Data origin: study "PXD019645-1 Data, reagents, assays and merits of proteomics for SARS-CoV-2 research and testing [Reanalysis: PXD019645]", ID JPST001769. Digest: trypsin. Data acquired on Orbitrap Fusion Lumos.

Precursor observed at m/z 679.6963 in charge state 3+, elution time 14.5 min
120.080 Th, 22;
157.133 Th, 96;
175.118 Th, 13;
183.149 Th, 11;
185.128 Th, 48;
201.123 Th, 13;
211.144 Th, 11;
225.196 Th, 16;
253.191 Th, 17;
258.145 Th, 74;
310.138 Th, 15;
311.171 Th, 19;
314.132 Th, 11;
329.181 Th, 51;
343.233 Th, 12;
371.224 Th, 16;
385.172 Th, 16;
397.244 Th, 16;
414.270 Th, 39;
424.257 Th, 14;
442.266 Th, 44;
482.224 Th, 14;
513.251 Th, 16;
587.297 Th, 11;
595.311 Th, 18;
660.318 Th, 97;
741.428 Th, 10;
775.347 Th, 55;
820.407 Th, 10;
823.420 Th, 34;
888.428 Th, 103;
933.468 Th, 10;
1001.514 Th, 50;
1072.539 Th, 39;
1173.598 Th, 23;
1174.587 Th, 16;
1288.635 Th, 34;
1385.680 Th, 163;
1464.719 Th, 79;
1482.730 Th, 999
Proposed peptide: ALSGLLPPDTAILDFSHNR
Est. probability: 99%
Mods: none
Chemical formula: C91H145N25O28
Bond coverage: 13 of 18
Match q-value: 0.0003
Order not fixed by the main ion series: A1-L2, S3-G4, T10-A11, S16-N18
Fragment matches: 120.080 -> imm(F) | 157.133 -> a2 | 175.118 -> y1 | 183.149 -> internal LP-CO | 185.128 -> b2 | 201.123 -> internal LS | 211.144 -> internal LP | 258.145 -> internal LSG | 310.138 -> internal PPD | 311.171 -> b4-H2O | 314.132 -> internal PDT | 329.181 -> b4 | 385.172 -> internal PDTA | 414.270 -> a5 | 424.257 -> b5-H2O | 442.266 -> b5 | 482.224 -> internal PPDTA | 513.251 -> y4 | 587.297 -> y10^2 | 595.311 -> internal PPDTAI | 660.318 -> y5 | 775.347 -> y6 | 888.428 -> y7 | 1001.514 -> y8 | 1173.598 -> y10 | 1288.635 -> y11 | 1385.680 -> y12 | 1464.719 -> y13-H2O | 1482.730 -> y13